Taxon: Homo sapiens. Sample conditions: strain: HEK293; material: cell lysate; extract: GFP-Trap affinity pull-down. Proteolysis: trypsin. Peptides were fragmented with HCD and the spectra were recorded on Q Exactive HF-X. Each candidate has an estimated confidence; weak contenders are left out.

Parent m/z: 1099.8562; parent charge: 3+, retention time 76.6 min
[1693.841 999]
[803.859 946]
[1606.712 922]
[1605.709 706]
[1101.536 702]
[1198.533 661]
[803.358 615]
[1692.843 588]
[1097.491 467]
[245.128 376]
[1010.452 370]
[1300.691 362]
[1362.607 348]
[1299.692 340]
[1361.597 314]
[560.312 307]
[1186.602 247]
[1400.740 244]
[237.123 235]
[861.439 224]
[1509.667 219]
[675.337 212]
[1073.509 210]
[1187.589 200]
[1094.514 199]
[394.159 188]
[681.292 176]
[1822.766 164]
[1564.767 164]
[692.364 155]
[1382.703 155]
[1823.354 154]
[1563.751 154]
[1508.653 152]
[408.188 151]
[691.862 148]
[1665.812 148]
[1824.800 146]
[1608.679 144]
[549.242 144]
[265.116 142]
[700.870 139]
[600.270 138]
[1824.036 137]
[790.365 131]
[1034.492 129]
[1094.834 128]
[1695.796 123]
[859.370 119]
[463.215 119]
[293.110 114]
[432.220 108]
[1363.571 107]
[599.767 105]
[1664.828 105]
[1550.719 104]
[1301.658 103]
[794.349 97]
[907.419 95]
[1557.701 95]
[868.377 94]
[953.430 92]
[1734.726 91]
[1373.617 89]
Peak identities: b14 M+1 at 1693.841; y13++ M+1 at 803.859; y13 M+1 at 1606.712; y13 at 1605.709; y10 at 1198.533; y13++ at 803.358; b14 at 1692.843; y9 at 1097.491; internal PF at 245.128; y8 at 1010.452; b11 M+1 at 1300.691; y11 M+1 at 1362.607; b11 at 1299.692; y11 at 1361.597; y4 at 560.312; b10 at 1186.602; b12 at 1400.740; internal TY-CO at 237.123; b7 at 861.439; y12 M+1 at 1509.667; y5 at 675.337; b9 at 1073.509; internal TYE at 394.159; y11++ at 681.292; b12-NH3++ at 692.364; b12-H2O at 1382.703; y12 at 1508.653; internal PFY at 408.188; b12-H2O++ at 691.862; y9++ at 549.242; internal TY at 265.116; b12++ at 700.870; y10++ M+1 at 600.270; y6 at 790.365; y14-NH3++ at 859.370; b4 at 463.215; internal YE at 293.110; y3 at 432.220; y10++ at 599.767; y13-H2O++ at 794.349; y7 at 953.430; y14 at 1734.726
Suggested sequence: AIYDIERPDLITYEPFYTSGYDDKQER
How sure: 99%
Elemental formula: C149H217N35O50
Calculated mass: 3296.5514 Da
Mass error: -1.4 ppm
Explained intensity: 78%
Source protein: Actin-binding LIM protein 1 (ABLIM1, O14639)
Order not shown by the fragments: A1-D4, I5-R7, P8-D9, Q25-R27